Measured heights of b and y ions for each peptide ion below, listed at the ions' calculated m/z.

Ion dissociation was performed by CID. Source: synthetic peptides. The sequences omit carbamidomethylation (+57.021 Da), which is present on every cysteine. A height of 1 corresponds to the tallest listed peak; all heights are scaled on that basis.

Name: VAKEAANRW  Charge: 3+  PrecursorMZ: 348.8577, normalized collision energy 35
1) 171.113   0.06 [b2]
2) 205.097   0.03 [y1]
3) 250.147   0.02 [b5++]
4) 273.643   0.03 [y4++]
5) 285.666   0.06 [b6++]
6) 342.687   0.16 [b7++]
7) 361.198   0.03 [y2]
8) 420.738   0.06 [b8++]
9) 437.730   0.38 [y7++]
10) 473.249   1.00 [y8++]
11) 475.241   0.17 [y3]
12) 499.287   0.02 [b5]
13) 546.278   0.03 [y4]
14) 746.358   0.02 [y6]

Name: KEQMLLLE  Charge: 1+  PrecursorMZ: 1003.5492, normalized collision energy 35
1) 386.203   0.02 [b3]
2) 517.244   0.03 [b4]
3) 630.328   0.16 [b5]
4) 743.412   0.54 [b6]
5) 746.412   0.02 [y6]
6) 856.496   1.00 [b7]

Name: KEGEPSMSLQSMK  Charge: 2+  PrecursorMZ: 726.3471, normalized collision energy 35
1) 258.145   0.05 [b2]
2) 365.185   0.07 [y3]
3) 412.704   0.04 [y7++]
4) 423.687   0.02 [b8++]
5) 444.209   0.11 [b4]
6) 456.220   0.02 [y8++]
7) 480.229   0.04 [b9++]
8) 493.244   0.07 [y4]
9) 504.746   0.05 [y9++]
10) 541.262   0.04 [b5]
11) 544.258   0.04 [b10++]
12) 569.268   0.04 [y10++]
13) 587.774   0.05 [b11++]
14) 597.778   0.05 [y11++]
15) 606.328   0.05 [y5]
16) 628.294   0.04 [b6]
17) 653.294   0.09 [b12++]
18) 662.300   1.00 [y12++]
19) 693.360   0.39 [y6]
20) 759.334   0.07 [b7]
21) 824.400   0.05 [y7]
22) 911.432   0.04 [y8]
23) 959.450   0.07 [b9]
24) 1008.485   0.66 [y9]
25) 1087.509   0.07 [b10]
26) 1137.528   0.04 [y10]
27) 1174.541   0.04 [b11]
28) 1194.549   0.21 [y11]
29) 1305.581   0.09 [b12]
30) 1323.592   0.14 [y12]

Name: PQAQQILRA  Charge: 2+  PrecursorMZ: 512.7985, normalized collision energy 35
1) 226.119   0.28 [b2]
2) 246.156   0.11 [y2]
3) 297.156   0.12 [b3]
4) 359.240   0.15 [y3]
5) 400.243   0.01 [y7++]
6) 425.214   0.07 [b4]
7) 464.272   0.05 [y8++]
8) 468.275   0.33 [b8++]
9) 472.324   0.13 [y4]
10) 553.273   0.05 [b5]
11) 600.383   0.21 [y5]
12) 666.357   0.06 [b6]
13) 728.441   0.26 [y6]
14) 779.441   0.06 [b7]
15) 799.478   1.00 [y7]
16) 927.537   0.10 [y8]

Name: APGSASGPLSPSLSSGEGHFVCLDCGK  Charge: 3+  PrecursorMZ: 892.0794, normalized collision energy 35
1) 296.642   0.03 [y5++]
2) 313.151   0.06 [b4]
3) 364.165   0.24 [y3]
4) 376.657   0.02 [y6++]
5) 384.188   0.10 [b5]
6) 426.191   0.03 [y7++]
7) 471.220   0.06 [b6]
8) 479.192   0.19 [y4]
9) 499.725   0.02 [y8++]
10) 528.241   0.08 [b7]
11) 568.255   0.06 [y9++]
12) 592.276   0.06 [y5]
13) 596.766   0.11 [y10++]
14) 625.294   0.02 [b8]
15) 661.287   0.05 [y11++]
16) 689.798   0.11 [y12++]
17) 733.314   0.14 [y13++]
18) 738.378   0.11 [b9]
19) 752.307   0.28 [y6]
20) 776.830   0.24 [y14++]
21) 825.410   0.31 [b10]
22) 833.372   0.14 [y15++]
23) 838.897   0.23 [b19++]
24) 851.375   0.27 [y7]
25) 876.888   0.17 [y16++]
26) 912.432   0.09 [b20++]
27) 922.463   0.04 [b11]
28) 925.414   0.65 [y17++]
29) 961.966   0.09 [b21++]
30) 968.930   0.24 [y18++]
31) 998.443   0.34 [y8]
32) 1009.495   0.10 [b12]
33) 1025.472   0.14 [y19++]
34) 1041.981   0.05 [b22++]
35) 1073.998   0.88 [y20++]
36) 1098.523   0.17 [b23++]
37) 1102.509   0.83 [y21++]
38) 1122.579   0.12 [b13]
39) 1135.502   0.17 [y9]
40) 1146.025   1.00 [y22++]
41) 1156.037   0.41 [b24++]
42) 1181.544   0.38 [y23++]
43) 1192.524   0.17 [y10]
44) 1209.611   0.05 [b14]
45) 1225.060   0.13 [y24++]
46) 1236.052   0.06 [b25++]
47) 1253.570   0.28 [y25++]
48) 1264.563   0.11 [b26++]
49) 1296.643   0.09 [b15]
50) 1302.097   0.04 [y26++]
51) 1321.566   0.05 [y11]
52) 1378.588   0.10 [y12]
53) 1465.620   0.10 [y13]
54) 1482.707   0.06 [b17]
55) 1539.729   0.15 [b18]
56) 1552.652   0.09 [y14]
57) 1849.821   0.04 [y17]